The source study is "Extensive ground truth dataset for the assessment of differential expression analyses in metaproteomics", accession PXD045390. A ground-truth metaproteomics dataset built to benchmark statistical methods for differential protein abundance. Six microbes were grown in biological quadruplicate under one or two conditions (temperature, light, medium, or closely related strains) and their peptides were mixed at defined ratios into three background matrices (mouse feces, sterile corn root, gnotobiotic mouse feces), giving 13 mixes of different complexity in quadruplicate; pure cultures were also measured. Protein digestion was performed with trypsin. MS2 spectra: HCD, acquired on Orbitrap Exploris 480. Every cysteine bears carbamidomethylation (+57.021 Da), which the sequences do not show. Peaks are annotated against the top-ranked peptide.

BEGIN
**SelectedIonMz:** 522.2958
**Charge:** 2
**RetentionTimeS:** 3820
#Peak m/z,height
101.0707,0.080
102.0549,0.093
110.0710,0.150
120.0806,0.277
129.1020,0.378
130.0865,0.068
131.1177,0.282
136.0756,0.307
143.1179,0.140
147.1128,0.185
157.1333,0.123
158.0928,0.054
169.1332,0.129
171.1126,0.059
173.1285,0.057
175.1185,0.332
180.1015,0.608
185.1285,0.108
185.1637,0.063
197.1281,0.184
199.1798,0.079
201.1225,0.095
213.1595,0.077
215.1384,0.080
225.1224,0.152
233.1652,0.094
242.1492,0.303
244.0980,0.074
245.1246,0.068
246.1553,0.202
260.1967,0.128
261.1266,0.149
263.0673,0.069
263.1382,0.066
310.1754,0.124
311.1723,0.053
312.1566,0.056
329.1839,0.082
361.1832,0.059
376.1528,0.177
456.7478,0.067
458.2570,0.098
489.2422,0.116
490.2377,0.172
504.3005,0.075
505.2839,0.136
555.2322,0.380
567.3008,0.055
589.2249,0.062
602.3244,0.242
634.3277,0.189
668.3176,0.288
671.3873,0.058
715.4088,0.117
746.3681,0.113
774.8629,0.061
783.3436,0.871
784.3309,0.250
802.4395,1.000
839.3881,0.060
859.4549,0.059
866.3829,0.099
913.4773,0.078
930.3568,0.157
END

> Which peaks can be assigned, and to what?
101.0707 immonium Q | 158.0928 y1-NH3 | 175.1185 y1 | 225.1224 b2-NH3 | 242.1492 b2 | 245.1246 y4++ | 246.1553 y2 | 311.1723 b3-H2O | 312.1566 b3-NH3 | 329.1839 b3 | 361.1832 y3 | 456.7478 y8-H2O++ | 489.2422 y4 | 602.3244 y5 | 715.4088 y6 | 802.4395 y7 | 913.4773 y8-NH3

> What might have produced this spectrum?
LQSLLQDAR
Confidence in the match: secure
Likely interfering peptide: LM[+15.9949]DIGCYR (2+, m/z 522.24): 261.1266 b2 | 376.1528 b3 | 555.2322 y4 | 668.3176 y5 | 783.3436 y6